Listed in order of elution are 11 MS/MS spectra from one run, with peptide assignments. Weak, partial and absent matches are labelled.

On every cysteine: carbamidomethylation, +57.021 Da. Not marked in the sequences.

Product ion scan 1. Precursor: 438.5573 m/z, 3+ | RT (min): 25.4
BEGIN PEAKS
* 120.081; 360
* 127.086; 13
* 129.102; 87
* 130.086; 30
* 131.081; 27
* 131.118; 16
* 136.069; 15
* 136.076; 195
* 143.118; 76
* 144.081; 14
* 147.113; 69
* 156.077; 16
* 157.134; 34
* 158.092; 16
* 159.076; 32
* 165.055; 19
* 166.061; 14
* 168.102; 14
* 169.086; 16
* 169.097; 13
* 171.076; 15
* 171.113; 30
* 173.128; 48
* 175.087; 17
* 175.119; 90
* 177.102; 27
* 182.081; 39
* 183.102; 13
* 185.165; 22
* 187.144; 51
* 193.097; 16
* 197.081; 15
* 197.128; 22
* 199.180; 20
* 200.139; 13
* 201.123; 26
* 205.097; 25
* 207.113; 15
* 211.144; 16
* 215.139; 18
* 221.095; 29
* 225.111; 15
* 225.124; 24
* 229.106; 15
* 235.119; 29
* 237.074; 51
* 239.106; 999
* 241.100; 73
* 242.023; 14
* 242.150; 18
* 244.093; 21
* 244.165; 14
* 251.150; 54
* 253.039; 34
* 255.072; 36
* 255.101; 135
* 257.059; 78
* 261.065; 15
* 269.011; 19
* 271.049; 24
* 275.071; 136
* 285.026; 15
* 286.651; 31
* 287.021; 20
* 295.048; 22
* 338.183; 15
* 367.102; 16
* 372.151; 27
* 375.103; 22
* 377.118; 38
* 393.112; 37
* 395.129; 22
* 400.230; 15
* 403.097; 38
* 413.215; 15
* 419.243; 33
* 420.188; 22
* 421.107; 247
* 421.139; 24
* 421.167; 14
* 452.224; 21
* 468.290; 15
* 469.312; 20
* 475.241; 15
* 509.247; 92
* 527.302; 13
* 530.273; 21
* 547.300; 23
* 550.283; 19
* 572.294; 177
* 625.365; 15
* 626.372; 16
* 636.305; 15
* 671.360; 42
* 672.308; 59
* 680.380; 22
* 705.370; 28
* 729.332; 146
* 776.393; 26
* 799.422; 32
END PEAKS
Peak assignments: 131.081 [a2]; 136.076 [immonium Y]; 158.092 [y1-NH3]; 159.076 [b2]; 175.119 [y1]; 244.165 [a3]; 286.651 [y4++]; 338.183 [y2]; 475.241 [y3]; 572.294 [y4]; 671.360 [y5]; 799.422 [y6]
Likeliest peptide: TGLNEQVPHYR
Chance of being right: 90%
Alternatives: n/a

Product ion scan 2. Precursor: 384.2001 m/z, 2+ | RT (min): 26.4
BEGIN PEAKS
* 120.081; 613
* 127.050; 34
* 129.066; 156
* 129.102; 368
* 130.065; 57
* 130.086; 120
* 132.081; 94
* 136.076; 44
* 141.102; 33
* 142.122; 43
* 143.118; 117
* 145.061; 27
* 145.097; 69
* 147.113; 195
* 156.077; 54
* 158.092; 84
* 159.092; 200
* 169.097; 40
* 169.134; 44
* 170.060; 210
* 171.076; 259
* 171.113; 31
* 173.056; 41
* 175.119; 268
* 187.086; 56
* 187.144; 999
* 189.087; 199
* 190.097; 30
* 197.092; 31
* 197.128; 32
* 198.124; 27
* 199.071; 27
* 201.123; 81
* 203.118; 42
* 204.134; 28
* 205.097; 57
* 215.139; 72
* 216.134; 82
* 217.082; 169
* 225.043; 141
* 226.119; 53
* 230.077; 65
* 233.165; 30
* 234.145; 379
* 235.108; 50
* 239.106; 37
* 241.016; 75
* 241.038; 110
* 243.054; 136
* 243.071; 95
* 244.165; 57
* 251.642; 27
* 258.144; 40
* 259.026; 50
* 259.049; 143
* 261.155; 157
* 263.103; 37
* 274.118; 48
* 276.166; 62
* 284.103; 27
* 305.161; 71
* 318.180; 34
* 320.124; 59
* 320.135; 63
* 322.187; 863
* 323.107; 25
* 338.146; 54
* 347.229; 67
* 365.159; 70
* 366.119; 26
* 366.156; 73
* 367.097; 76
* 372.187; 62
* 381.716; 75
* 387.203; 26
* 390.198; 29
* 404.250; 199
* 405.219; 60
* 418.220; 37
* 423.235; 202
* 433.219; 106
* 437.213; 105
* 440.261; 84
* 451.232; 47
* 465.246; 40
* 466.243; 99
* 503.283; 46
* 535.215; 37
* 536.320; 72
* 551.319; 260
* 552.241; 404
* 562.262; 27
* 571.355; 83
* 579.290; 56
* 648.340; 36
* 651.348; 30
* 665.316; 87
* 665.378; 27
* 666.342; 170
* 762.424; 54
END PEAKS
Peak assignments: 120.081 [immonium F]; 129.102 [y1-H2O]; 130.086 [y1-NH3]; 147.113 [y1]; 189.087 [a2]; 199.071 [b2-H2O]; 216.134 [y2-H2O]; 217.082 [b2]; 234.145 [y2]; 258.144 [int GLS]; 276.166 [y5++]; 318.180 [int FGL]; 320.124 [int DFG]; 347.229 [y3]; 404.250 [y4]; 551.319 [y5]; 648.340 [y6-H2O]; 666.342 [y6]
Likeliest peptide: TDFGLSK
Chance of being right: 99%
Alternatives: n/a

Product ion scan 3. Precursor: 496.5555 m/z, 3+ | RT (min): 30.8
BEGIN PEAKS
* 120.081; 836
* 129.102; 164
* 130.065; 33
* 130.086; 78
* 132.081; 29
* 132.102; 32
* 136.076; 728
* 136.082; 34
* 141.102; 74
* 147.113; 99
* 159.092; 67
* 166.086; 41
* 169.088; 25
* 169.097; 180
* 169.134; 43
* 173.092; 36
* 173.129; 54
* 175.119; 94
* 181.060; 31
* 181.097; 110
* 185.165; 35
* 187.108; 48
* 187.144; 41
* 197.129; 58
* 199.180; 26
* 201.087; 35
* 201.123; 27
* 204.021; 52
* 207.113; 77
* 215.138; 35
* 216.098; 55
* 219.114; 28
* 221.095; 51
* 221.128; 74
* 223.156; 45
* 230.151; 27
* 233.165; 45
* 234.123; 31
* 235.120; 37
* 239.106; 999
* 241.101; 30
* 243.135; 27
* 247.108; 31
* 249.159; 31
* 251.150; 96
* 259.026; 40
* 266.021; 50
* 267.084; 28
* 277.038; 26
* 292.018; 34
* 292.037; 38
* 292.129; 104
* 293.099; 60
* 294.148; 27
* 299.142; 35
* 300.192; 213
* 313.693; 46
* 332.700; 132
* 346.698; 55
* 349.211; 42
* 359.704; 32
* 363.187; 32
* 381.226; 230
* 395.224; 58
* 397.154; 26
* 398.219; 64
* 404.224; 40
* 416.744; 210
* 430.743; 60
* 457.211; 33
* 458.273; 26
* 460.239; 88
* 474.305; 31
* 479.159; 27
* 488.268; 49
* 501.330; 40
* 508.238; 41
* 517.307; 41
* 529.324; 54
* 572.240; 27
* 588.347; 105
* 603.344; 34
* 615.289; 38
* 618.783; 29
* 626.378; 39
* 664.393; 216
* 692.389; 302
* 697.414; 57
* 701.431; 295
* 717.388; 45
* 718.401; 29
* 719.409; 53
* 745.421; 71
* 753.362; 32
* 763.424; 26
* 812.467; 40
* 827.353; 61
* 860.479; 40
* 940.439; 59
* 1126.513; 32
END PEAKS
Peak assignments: 120.081 [immonium F]; 129.102 [y1-H2O]; 130.086 [y1-NH3]; 136.076 [immonium Y]; 147.113 [y1]; 230.151 [y2-CH4SO]; 233.165 [a2]; 294.148 [y2]; 398.219 [b3]; 457.211 [y3]; 508.238 [y4-CH4SO]; 572.240 [y4]; 753.362 [b6]
Likeliest peptide: FLHPEEYDYM(+15.99)K
Chance of being right: 75%
Alternatives: n/a

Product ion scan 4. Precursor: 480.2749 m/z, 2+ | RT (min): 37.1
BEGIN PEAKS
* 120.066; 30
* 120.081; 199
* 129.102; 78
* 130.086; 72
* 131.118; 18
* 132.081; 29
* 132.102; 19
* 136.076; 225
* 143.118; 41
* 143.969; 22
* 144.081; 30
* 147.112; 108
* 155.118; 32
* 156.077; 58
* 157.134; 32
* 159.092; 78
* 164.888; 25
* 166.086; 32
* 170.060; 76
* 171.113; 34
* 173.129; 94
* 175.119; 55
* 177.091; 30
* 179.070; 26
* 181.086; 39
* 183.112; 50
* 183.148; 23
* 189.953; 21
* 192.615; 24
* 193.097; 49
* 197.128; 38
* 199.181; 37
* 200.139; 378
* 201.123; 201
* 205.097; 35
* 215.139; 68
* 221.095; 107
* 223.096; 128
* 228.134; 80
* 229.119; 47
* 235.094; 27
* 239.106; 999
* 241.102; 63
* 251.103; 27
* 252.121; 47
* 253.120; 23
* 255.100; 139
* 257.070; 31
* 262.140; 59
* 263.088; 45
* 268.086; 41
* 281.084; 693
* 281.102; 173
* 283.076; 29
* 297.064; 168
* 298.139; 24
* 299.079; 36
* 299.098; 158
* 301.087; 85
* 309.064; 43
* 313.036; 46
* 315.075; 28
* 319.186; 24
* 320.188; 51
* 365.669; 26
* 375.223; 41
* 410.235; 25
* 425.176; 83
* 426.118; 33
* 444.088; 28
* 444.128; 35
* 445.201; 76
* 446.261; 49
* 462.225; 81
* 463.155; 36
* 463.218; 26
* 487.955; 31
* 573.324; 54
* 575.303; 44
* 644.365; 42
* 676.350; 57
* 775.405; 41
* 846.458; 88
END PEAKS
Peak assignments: 129.102 [y1-H2O]; 130.086 [y1-NH3]; 143.118 [a2]; 147.112 [y1]; 171.113 [b2]; 262.140 [y2]; 375.223 [y3]; 446.261 [y4]; 575.303 [y5]; 676.350 [y6]; 846.458 [y8]
Likeliest peptide: LGLTEAIDK
Chance of being right: 90%
Alternatives: n/a

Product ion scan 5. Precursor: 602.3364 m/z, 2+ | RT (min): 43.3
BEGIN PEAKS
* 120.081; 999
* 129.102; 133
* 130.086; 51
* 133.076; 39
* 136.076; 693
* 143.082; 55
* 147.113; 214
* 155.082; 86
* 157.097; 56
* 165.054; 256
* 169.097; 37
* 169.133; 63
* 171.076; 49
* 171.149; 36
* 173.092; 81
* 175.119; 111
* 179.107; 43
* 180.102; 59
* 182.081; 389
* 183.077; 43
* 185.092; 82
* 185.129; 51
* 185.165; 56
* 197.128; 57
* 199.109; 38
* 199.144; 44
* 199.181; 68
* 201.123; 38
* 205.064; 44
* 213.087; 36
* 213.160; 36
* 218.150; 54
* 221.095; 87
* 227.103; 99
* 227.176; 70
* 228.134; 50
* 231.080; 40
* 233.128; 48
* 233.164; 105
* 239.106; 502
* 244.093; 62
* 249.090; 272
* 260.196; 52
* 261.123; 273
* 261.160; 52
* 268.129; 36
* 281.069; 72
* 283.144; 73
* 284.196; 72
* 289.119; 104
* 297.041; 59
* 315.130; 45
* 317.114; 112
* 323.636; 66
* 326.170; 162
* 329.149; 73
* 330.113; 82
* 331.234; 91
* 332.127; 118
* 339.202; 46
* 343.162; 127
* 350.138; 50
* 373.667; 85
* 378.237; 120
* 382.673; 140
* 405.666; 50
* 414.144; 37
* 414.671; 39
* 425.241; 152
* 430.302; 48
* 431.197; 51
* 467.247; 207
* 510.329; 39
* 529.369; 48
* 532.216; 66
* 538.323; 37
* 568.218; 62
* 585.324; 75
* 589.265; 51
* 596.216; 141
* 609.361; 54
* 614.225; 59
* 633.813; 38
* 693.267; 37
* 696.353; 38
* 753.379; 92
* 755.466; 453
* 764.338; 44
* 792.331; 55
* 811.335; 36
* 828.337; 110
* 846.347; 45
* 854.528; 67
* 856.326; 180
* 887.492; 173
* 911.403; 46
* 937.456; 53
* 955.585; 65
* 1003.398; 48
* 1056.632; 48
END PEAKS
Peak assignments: 129.102 [y1-H2O]; 130.086 [y1-NH3]; 147.113 [y1]; 185.092 [b2-CH4SO]; 201.123 [y2-NH3]; 218.150 [y2]; 221.095 [a2]; 231.080 [b2-H2O]; 249.090 [b2]; 331.234 [y3]; 332.127 [b3-H2O]; 350.138 [b3]; 378.237 [y7++]; 430.302 [y4]; 431.197 [b4-H2O]; 529.369 [y5]; 755.466 [y7]; 854.528 [y8]; 955.585 [y9]; 1056.632 [y10]
Likeliest peptide: M(+15.99)TTVPEVVLAK
Chance of being right: 99%
Alternatives: n/a

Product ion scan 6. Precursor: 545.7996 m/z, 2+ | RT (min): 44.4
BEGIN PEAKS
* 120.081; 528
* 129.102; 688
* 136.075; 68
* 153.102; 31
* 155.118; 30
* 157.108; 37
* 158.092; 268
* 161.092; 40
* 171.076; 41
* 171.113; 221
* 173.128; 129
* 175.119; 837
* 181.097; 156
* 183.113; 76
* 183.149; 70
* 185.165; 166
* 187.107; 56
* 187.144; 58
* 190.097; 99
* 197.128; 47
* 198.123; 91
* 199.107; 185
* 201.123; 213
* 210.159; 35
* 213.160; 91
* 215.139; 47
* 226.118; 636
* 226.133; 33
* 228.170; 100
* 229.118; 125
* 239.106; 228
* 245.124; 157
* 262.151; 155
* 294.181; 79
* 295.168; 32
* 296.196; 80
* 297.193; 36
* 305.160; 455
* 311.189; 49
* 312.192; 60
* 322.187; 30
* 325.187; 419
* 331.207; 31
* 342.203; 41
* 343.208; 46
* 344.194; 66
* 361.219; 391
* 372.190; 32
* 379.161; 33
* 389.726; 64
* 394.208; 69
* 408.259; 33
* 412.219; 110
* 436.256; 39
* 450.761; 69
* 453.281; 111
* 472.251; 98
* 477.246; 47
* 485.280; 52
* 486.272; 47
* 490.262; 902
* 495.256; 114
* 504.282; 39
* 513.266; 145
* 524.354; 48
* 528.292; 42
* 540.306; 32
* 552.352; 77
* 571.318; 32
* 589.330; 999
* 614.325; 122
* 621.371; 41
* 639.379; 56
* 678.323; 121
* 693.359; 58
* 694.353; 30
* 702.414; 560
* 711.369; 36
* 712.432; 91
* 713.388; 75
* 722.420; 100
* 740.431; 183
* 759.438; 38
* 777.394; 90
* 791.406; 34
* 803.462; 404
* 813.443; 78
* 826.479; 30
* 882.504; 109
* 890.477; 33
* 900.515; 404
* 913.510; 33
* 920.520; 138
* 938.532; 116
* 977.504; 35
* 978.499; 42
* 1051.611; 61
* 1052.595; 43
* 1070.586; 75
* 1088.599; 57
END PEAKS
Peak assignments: 157.108 [y1-H2O]; 158.092 [y1-NH3]; 173.128 [a2]; 175.119 [y1]; 183.113 [b2-H2O]; 201.123 [b2]; 296.196 [b3-H2O]; 331.207 [y3]; 485.280 [y5-CH4SO]; 614.325 [y6-CH4SO]; 678.323 [y6]; 777.394 [y7]; 826.479 [y8-CH4SO]; 890.477 [y8]; 913.510 [y9-CH4SO]; 977.504 [y9]; 978.499 [y9 isotope]
Likeliest peptide: LSLVEM(+15.99)AVGR
Chance of being right: 80%
Alternatives: n/a

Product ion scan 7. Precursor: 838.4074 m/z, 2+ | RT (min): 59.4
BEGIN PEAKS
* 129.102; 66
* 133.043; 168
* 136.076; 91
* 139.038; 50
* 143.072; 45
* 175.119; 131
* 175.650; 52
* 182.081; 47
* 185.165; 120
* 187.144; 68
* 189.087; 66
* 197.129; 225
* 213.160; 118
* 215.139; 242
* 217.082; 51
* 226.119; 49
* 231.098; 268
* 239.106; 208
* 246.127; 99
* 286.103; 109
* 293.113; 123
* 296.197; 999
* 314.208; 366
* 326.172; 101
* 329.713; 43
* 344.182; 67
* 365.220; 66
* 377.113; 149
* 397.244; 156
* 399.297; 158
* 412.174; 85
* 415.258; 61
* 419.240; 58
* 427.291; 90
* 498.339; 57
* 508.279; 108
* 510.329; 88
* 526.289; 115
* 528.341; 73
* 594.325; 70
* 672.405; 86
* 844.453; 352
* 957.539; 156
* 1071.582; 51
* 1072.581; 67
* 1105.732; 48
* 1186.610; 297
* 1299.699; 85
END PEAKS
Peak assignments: 133.043 [immonium C(cam)]; 175.119 [y1]; 189.087 [a2]; 217.082 [b2]; 377.113 [b3]; 498.339 [y4]; 672.405 [y6]; 844.453 [y8]; 957.539 [y9]; 1071.582 [y10]; 1072.581 [y10 isotope]; 1186.610 [y11]; 1299.699 [y12]
Likeliest peptide: SECLN(+0.98)NIGDSSPLIR
Chance of being right: 75%
Alternatives: SECLNN(+0.98)IGDSSPLIR - 10%
The fragments leave the site open.

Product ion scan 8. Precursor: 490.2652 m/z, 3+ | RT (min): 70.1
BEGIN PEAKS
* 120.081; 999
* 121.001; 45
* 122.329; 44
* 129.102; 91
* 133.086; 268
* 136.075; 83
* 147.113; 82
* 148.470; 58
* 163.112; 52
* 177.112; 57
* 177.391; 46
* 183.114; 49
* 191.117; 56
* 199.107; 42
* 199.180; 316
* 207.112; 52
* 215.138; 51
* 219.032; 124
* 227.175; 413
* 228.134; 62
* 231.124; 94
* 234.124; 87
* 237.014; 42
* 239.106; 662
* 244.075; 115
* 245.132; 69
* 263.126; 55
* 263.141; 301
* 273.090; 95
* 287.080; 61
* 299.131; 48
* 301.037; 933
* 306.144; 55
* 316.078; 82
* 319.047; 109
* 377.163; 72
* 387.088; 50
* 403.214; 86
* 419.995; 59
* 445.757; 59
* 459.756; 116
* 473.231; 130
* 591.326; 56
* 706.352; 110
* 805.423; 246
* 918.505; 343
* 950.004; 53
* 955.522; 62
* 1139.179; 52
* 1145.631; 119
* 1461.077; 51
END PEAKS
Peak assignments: 120.081 [immonium F]; 306.144 [y3-H2O]; 403.214 [b7++]; 459.756 [b8++]; 591.326 [b5]; 706.352 [b6]; 805.423 [b7]; 918.505 [b8]; 1145.631 [b10]
Likeliest peptide: KHPEVDVLINFAS
Chance of being right: 75%
Alternatives: n/a

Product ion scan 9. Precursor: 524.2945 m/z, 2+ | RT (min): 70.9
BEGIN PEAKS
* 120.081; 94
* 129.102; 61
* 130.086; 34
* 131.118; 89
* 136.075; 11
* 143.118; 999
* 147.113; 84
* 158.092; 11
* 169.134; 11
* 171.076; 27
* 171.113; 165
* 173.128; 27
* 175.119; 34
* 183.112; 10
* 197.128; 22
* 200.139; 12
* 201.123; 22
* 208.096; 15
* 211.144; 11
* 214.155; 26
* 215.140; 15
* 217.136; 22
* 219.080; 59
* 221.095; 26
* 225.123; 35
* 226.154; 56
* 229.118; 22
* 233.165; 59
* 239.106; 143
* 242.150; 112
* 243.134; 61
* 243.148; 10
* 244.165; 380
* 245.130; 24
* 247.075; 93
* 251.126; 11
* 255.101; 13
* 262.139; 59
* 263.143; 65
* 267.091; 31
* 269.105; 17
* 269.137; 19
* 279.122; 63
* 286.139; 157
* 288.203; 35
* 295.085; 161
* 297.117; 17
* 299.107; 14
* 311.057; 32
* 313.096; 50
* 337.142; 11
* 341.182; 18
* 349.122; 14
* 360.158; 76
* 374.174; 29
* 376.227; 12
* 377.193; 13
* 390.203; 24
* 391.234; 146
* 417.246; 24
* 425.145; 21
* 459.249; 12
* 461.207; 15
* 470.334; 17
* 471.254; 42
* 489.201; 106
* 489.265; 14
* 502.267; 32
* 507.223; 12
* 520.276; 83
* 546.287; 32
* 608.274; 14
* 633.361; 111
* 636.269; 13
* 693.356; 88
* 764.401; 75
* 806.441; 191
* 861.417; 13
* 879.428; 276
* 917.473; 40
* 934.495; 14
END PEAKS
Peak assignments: 120.081 [immonium F]; 158.092 [y1-NH3]; 175.119 [y1]; 214.155 [a2]; 225.123 [b2-NH3]; 242.150 [b2]; 288.203 [y2]; 417.246 [y3]; 546.287 [y4]; 693.356 [y5]; 806.441 [y6]; 917.473 [y7-NH3]; 934.495 [y7]
Likeliest peptide: LQLFEELR
Chance of being right: 90%
Alternatives: n/a

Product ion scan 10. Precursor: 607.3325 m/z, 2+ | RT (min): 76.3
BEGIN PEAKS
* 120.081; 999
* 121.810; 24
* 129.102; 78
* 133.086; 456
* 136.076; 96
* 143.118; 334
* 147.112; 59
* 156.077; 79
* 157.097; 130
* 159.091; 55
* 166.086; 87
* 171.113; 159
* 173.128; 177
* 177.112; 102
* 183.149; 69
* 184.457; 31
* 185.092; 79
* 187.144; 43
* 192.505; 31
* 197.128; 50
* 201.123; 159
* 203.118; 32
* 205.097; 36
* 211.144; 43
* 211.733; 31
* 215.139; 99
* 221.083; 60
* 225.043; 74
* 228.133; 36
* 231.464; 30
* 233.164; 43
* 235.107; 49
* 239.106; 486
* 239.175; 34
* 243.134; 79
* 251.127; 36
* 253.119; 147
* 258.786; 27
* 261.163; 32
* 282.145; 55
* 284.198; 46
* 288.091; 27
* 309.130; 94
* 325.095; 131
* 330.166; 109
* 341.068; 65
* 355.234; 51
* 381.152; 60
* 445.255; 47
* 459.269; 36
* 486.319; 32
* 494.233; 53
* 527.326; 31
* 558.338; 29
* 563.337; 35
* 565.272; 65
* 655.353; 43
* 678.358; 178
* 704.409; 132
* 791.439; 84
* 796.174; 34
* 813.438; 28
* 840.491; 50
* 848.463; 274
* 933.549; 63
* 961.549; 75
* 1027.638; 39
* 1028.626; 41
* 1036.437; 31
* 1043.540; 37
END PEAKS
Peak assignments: 120.081 [immonium F]; 143.118 [a2]; 171.113 [b2]; 235.107 [y2-H2O]; 253.119 [y2]; 284.198 [b3]; 355.234 [b4]; 381.152 [int HQD]; 494.233 [int LHQD]; 848.463 [b8]; 933.549 [a9]; 961.549 [b9]
Likeliest peptide: AVLALHQDLFS
Chance of being right: 60%
Alternatives: n/a

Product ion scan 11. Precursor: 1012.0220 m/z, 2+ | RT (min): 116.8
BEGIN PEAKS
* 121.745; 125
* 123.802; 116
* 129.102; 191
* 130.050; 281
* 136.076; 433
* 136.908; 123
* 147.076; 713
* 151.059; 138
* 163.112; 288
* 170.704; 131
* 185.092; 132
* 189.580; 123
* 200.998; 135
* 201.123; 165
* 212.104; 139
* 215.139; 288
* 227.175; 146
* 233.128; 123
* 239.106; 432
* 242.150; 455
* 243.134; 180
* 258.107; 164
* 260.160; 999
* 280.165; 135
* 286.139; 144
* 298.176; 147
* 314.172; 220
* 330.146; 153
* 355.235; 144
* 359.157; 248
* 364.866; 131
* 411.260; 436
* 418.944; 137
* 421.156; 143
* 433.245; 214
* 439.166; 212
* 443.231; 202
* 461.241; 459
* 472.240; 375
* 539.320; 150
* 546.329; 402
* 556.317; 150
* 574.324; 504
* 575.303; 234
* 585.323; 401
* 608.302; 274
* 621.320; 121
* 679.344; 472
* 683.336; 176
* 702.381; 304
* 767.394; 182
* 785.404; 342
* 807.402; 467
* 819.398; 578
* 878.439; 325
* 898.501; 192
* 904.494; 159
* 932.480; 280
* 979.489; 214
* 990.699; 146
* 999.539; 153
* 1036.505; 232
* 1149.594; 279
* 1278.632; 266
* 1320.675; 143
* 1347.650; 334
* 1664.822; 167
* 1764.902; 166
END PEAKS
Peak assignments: 130.050 [y1-NH3]; 147.076 [y1]; 242.150 [y2-H2O]; 243.134 [y2-NH3]; 260.160 [y2]; 286.139 [int EGV]; 575.303 [b11++]; 608.302 [b5]; 679.344 [b6]; 683.336 [b13++]; 807.402 [b7]; 878.439 [b8]; 979.489 [b9]; 1036.505 [b10]; 1149.594 [b11]; 1278.632 [b12]; 1347.650 [b13-H2O]; 1664.822 [b16]
Likeliest peptide: HEDLLAQATGIESLEGVLQ
Chance of being right: 99%
Alternatives: n/a

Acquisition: Origin (species): Homo sapiens. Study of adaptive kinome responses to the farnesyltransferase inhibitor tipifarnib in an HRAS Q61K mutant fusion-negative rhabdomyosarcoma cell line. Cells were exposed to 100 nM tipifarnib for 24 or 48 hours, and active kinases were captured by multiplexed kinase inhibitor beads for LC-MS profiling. Sample details: strain: SMS-CTR; material: rhabdomyosarcoma cell line; genotype: HRAS Q61K mutant; extract: multiplexed kinase inhibitor bead enrichment. The peptides come from proteins digested with trypsin. Fragmentation by HCD; spectra measured on Q Exactive HF.